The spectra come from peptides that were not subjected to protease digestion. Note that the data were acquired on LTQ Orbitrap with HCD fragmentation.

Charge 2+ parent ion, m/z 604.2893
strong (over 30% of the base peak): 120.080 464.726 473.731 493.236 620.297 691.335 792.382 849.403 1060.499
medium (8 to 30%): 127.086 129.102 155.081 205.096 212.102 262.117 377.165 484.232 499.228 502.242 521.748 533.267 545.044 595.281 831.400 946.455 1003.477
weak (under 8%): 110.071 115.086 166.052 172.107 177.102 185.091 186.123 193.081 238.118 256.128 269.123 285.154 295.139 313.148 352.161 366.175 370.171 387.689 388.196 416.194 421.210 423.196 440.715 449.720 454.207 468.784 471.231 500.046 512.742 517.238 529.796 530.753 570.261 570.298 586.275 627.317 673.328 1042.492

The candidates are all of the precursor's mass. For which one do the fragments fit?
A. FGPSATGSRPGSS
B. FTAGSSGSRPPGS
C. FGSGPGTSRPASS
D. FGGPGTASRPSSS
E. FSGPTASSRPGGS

Answer D: FGGPGTASRPSSS. Matching the b and y ions to the spectrum gives 6 for A, 4 for B, 6 for C, 18 for D and 2 for E.

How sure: high, 99%
What each peak is:
m/z 120.080: imm F
m/z 127.086: GP-CO internal
m/z 155.081: GP internal
m/z 177.102: a2+
m/z 185.091: PS internal
m/z 193.081: y2+
m/z 205.096: b2+
m/z 212.102: GGP internal
m/z 238.118: PGT-H2O internal
m/z 256.128: PGT internal
m/z 262.117: b3+
m/z 269.123: GGPG internal
m/z 313.148: GPGT internal
m/z 377.165: y4+
m/z 387.689: y8-H2O++
m/z 388.196: a5+
m/z 416.194: b5+
m/z 464.726: y10-H2O++
m/z 473.731: y10++
m/z 493.236: y11-H2O++
m/z 499.228: b6-H2O+
m/z 502.242: y11++
m/z 517.238: b6+
m/z 521.748: y12-H2O++
m/z 530.753: y12++
m/z 533.267: y5+
m/z 570.261: b7-H2O+
m/z 570.298: PGTASR internal
m/z 595.281: p-H2O++
m/z 620.297: y6+
m/z 673.328: y7-H2O+
m/z 691.335: y7+
m/z 792.382: y8+
m/z 831.400: b9+
m/z 849.403: y9+
m/z 946.455: y10+
m/z 1003.477: y11+
m/z 1042.492: y12-H2O+
m/z 1060.499: y12+